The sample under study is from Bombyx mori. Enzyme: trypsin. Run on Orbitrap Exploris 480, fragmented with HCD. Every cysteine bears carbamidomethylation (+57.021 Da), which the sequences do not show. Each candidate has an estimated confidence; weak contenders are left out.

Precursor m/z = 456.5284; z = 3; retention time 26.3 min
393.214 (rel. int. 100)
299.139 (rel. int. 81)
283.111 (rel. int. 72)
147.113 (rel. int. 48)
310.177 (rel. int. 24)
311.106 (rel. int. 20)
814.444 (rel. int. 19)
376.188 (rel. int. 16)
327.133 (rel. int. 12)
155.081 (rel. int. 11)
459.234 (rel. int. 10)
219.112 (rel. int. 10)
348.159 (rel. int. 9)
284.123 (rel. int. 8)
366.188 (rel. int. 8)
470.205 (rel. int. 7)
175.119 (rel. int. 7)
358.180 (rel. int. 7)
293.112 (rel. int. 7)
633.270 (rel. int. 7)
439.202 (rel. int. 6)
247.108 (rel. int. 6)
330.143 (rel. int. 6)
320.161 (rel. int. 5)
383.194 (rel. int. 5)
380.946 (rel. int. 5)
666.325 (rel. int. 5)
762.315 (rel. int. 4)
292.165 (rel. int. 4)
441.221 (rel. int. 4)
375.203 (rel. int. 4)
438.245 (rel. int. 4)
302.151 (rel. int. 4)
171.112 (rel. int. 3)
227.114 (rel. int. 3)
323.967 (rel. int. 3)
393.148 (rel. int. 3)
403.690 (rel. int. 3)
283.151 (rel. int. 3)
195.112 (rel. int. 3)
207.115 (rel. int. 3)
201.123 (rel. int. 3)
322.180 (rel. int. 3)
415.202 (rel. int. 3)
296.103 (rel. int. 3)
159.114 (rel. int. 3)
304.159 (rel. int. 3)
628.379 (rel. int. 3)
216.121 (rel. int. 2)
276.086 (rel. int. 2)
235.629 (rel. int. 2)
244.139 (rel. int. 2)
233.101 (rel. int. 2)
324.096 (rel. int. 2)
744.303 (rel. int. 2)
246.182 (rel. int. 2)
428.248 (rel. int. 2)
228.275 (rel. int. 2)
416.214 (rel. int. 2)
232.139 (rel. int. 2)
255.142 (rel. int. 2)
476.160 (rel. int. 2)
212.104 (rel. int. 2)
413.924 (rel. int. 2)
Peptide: SRNTM[+15.9949]EYCYK [0.99]
Formula: C56H86N16O20S2 | Precursor mass error: -0.9 ppm | Bond coverage: 8 of 9 | Order not fixed by the main ion series: S1-R2
What each peak is:
147.11  y(1) +K
310.18  y(2) +Y
470.21  y(3) +C
633.27  y(4) +Y
762.32  y(5) +E
244.14  b(2) +SR
358.18  b(3) +N
459.23  b(4) +T
292.17  y(2)-18
744.30  y(5)-18
227.11  b(2)-17
441.22  b(4)-18